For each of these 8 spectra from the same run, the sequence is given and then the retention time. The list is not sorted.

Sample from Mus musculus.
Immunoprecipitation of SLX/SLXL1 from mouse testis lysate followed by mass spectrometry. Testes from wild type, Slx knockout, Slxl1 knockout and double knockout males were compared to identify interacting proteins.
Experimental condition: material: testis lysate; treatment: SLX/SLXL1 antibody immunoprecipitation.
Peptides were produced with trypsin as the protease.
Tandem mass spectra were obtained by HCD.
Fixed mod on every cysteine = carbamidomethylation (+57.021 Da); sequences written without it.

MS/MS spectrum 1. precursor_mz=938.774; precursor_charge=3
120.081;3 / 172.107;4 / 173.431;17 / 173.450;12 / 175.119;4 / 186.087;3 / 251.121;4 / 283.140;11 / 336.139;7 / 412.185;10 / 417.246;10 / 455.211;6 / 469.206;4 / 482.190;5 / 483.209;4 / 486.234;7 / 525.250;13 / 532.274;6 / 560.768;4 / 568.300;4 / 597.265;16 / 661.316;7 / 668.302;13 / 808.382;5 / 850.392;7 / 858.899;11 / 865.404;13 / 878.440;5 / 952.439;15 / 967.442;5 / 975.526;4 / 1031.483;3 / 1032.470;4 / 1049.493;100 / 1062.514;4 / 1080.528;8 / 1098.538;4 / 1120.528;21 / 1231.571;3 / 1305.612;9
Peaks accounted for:
imm. F	120.081
y(1)	175.119
internal GQ	186.087
a(2)	251.121
internal PGQ	283.140
b(3)	336.139
internal PGQE	412.185
y(3)	417.246
a(4)	455.211
internal PGQEG	469.206
b(4)	483.209
y(9)(2+)	525.250
y(4)	532.274
y(10)(2+)	560.768
internal PGQEGQ	597.265
y(5)	661.316
y(6)	808.382
y(16)(2+)	858.899
y(7)	865.404
y(8)	952.439
b(10)-H2O	967.442
y(9)-H2O	1031.483
y(9)-NH3	1032.470
y(9)	1049.493
b(11)-H2O	1080.528
b(11)	1098.538
y(10)	1120.528
y(11)-NH3	1231.571
y(12)	1305.612
Proposed peptide: MFGFLGTSGSLPGQEGQAPSGFEDLER (99%)
RT: 136.5 min

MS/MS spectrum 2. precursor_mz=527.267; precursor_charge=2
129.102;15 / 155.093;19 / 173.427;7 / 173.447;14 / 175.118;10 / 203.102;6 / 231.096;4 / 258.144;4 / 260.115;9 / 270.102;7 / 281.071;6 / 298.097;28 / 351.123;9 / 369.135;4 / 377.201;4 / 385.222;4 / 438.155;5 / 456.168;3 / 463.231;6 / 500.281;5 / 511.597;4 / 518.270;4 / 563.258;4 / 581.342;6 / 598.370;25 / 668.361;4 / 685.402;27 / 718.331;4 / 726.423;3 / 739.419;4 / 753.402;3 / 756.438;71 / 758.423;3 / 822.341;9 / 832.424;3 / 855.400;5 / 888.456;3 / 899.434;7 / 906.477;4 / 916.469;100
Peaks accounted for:
y(1)	175.118
a(2)	270.102
b(2)	298.097
b(3)-H2O	351.123
b(3)	369.135
y(3)-NH3	385.222
b(4)-H2O	438.155
b(4)	456.168
y(5)-NH3	581.342
y(5)	598.370
y(6)	685.402
y(7)-NH3	739.419
y(7)	756.438
y(8)-NH3	899.434
y(8)	916.469
Proposed peptide: HCASPVLNR (99%)
RT: 33.0 min

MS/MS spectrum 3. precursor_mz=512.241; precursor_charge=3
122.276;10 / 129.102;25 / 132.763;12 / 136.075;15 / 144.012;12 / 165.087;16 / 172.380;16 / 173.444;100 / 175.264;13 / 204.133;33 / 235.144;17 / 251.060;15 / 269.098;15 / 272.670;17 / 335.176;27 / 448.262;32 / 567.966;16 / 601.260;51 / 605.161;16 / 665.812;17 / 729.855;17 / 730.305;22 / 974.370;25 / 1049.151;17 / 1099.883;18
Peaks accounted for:
y(1)-H2O	129.102
y(2)	204.133
y(3)	335.176
y(4)	448.262
b(5)	601.260
b(6)	730.305
b(8)	974.370
Proposed peptide: AREEDEEDLLMGK (99%)
RT: 69.2 min

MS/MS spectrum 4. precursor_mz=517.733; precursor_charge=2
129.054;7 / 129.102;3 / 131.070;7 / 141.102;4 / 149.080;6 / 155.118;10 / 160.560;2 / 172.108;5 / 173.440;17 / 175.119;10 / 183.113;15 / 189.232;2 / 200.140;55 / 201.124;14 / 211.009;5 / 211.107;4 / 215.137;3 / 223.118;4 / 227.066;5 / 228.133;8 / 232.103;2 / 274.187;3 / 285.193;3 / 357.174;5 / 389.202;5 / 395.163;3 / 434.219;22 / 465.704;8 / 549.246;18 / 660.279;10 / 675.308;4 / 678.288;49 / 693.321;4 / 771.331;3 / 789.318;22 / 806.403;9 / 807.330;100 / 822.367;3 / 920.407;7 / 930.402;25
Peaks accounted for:
y(1)	175.119
a(2)	200.140
b(2)-NH3	211.107
b(2)	228.133
y(2)	274.187
b(3)	357.174
y(6)-H2O(2+)	395.163
y(3)	434.219
y(4)	549.246
y(5)-H2O	660.279
y(5)	678.288
y(6)-H2O	789.318
y(6)	807.330
y(7)	920.407
Proposed peptide: NLEEDCVR (99%)
RT: 41.0 min

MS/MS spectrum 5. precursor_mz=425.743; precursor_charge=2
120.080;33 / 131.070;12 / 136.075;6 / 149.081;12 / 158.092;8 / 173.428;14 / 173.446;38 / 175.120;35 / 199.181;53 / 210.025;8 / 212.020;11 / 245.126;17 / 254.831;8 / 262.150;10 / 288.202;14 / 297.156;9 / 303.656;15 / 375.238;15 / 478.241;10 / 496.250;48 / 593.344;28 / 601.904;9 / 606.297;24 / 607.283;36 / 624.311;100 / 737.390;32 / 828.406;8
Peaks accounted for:
imm. F	120.080
y(1)-NH3	158.092
y(1)	175.120
a(2)	199.181
y(2)-NH3	245.126
y(2)	262.150
y(5)-H2O(2+)	303.656
y(4)-H2O	478.241
y(4)	496.250
y(5)-H2O	606.297
y(5)-NH3	607.283
y(5)	624.311
y(6)	737.390
Proposed peptide: LLQSFSR (99%)
RT: 56.9 min

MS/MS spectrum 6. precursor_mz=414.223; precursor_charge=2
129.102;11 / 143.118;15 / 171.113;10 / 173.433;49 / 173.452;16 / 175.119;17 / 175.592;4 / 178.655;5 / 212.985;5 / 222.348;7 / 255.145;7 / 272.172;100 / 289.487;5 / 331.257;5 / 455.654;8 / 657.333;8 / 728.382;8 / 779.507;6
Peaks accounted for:
a(2)	143.118
b(2)	171.113
y(1)	175.119
y(2)-NH3	255.145
y(2)	272.172
y(6)	657.333
Proposed peptide: VAGVNDPR (99%)
RT: 33.6 min

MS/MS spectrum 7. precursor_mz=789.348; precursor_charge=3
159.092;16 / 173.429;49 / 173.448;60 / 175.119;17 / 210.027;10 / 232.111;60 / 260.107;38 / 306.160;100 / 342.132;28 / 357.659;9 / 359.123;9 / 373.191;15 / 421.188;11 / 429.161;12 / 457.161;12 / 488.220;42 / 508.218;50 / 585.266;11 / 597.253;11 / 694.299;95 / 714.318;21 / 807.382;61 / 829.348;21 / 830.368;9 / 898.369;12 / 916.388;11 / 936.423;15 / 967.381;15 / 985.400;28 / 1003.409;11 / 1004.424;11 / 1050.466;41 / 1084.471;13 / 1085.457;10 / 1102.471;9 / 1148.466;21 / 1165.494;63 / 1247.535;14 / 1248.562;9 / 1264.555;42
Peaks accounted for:
imm. W	159.092
y(1)	175.119
a(2)	232.111
b(2)	260.107
y(2)	306.160
internal DPE	342.132
internal DNE	359.123
b(3)	373.191
y(3)	421.188
internal PEDS	429.161
b(4)	488.220
y(4)	508.218
b(5)	585.266
y(5)	694.299
b(6)	714.318
y(6)	807.382
b(7)	829.348
b(8)-H2O	898.369
y(7)	936.423
b(9)-H2O	985.400
b(9)	1003.409
y(8)	1050.466
b(10)-H2O	1084.471
b(10)	1102.471
y(9)-NH3	1148.466
y(9)	1165.494
y(10)-NH3	1247.535
y(10)	1264.555
Proposed peptide: CVIDPEDSSVVDNELWSDMR (99%)
RT: 134.1 min

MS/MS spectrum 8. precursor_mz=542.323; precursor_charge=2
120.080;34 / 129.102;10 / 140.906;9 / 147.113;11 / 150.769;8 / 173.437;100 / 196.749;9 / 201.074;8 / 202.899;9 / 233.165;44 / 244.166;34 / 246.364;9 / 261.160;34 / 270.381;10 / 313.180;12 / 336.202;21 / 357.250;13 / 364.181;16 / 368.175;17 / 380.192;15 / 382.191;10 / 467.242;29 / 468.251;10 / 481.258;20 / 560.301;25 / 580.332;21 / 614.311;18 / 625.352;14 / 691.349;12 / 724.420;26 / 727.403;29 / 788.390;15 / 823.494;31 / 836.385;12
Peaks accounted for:
imm. F	120.080
y(1)-H2O	129.102
y(1)	147.113
a(2)	233.165
y(2)	244.166
b(2)	261.160
y(5)(2+)	313.180
internal VVH	336.202
y(3)	357.250
internal VHM	368.175
internal HML	382.191
internal VVHM	467.242
internal VHML	481.258
y(5)	625.352
y(6)	724.420
b(6)	727.403
y(7)	823.494
Proposed peptide: LFVVHMLPK (99%)
RT: 83.9 min